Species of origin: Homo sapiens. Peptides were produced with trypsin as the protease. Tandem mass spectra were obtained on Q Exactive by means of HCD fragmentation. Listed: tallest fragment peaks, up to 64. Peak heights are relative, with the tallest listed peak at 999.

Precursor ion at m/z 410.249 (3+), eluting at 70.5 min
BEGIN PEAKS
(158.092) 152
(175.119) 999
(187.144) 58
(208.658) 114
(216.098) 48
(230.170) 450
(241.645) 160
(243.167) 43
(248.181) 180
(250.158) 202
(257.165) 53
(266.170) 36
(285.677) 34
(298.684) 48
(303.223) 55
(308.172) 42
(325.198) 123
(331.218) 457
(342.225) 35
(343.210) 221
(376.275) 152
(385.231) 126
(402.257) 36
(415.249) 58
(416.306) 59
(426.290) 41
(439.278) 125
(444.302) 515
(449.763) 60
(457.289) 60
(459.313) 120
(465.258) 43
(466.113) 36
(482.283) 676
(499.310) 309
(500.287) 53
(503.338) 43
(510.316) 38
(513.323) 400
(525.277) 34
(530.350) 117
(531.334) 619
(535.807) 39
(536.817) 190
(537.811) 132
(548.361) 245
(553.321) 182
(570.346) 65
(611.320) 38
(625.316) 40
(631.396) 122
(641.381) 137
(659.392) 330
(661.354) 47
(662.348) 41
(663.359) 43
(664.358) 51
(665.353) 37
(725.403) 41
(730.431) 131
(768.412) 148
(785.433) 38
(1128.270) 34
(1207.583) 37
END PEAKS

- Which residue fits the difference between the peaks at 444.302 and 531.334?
  The interval measures 87.032 and matches serine (S), residue mass 87.032.

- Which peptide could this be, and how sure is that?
  (+229.16)-TISQAPARR (99%)

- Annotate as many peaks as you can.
  158.092 [y1-17] | 175.119 [y1] | 216.098 [internal-SQ] | 230.170 [tag ion] | 241.645 [y4-17^2] | 250.158 [y4^2] | 285.677 [y5^2] | 303.223 [a1] | 325.198 [internal-PAR] | 331.218 [b1] | 385.231 [y3-17] | 402.257 [y3] | 416.306 [a2] | 426.290 [b2-18] | 444.302 [b2] | 449.763 [y8^2] | 482.283 [y4-17] | 499.310 [y4] | 503.338 [a3] | 513.323 [b3-18] | 531.334 [b3] | 553.321 [y5-17] | 570.346 [y5] | 631.396 [a4] | 641.381 [b4-18] | 659.392 [b4] | 730.431 [b5] | 768.412 [y7-17] | 785.433 [y7]

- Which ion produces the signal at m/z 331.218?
  The ion at m/z 331.218 is b1, corresponding to the first residue (T), charge 1+.

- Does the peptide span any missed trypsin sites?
  The peptide has 1, after R8.

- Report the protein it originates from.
  Zinc phosphodiesterase ELAC protein 2 (ELAC2, Q9BQ52), residues 21 to 29.